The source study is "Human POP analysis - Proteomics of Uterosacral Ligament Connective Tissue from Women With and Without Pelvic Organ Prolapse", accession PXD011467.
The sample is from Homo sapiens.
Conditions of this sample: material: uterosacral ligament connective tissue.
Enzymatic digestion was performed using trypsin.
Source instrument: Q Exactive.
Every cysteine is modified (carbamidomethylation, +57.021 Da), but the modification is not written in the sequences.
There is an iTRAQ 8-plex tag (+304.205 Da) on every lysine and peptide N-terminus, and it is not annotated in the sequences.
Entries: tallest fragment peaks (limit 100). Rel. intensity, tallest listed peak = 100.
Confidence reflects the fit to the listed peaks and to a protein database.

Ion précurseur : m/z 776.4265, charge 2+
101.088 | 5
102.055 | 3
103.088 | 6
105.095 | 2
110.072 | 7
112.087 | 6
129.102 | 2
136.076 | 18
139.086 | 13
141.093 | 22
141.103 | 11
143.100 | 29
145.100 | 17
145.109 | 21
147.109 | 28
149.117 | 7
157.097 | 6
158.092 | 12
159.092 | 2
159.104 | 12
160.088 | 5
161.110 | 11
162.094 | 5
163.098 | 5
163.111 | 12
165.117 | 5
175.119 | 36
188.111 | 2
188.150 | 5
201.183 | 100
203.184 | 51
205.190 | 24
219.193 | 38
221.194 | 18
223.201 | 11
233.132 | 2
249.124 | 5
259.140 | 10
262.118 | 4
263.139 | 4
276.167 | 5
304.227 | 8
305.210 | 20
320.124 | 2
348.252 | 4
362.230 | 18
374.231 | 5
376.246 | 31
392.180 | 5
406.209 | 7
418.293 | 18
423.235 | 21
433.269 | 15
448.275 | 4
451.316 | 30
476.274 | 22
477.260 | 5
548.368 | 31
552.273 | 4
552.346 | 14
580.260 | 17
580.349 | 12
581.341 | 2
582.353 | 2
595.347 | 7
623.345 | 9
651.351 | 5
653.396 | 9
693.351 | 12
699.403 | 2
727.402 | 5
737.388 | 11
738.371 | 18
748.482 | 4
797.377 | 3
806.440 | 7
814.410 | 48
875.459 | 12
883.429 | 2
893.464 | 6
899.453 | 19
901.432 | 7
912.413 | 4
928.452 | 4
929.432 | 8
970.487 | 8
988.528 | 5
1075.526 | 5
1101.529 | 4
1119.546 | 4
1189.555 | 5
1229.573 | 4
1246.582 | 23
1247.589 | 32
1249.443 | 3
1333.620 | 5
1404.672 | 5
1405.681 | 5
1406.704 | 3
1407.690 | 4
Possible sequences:
* AGFFGDAMK (confidence 0.90)
Modified residues: only the fixed ones
Error: +0.5 ppm
Intensity explained: 13%
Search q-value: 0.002
Protein match: Basement membrane-specific heparan sulfate proteoglycan core protein (HSPG2, P98160)
Protein positions: 797-805
Organism: Homo sapiens
Neutral mass: 1550.838 Da
Stretches of unproven order: G5-D6
Explained peaks: 305.210 (cleaved tag); 348.252 (a1); 376.246 (b1); 433.269 (b2); 451.316 (y1); 552.346 (a3); 582.353 (y2); 653.396 (y3); 727.402 (b4); 899.453 (b6); 970.487 (b7); 1101.529 (b8)
Looks chimeric with: GNFNYVEFTR [z=2] - 175.119 (y1); 276.167 (y2); 423.235 (y3); 476.274 (b2); 552.273 (y4); 623.345 (b3); 737.388 (b4); 814.410 (y6); 928.452 (y7); 1189.555 (y9)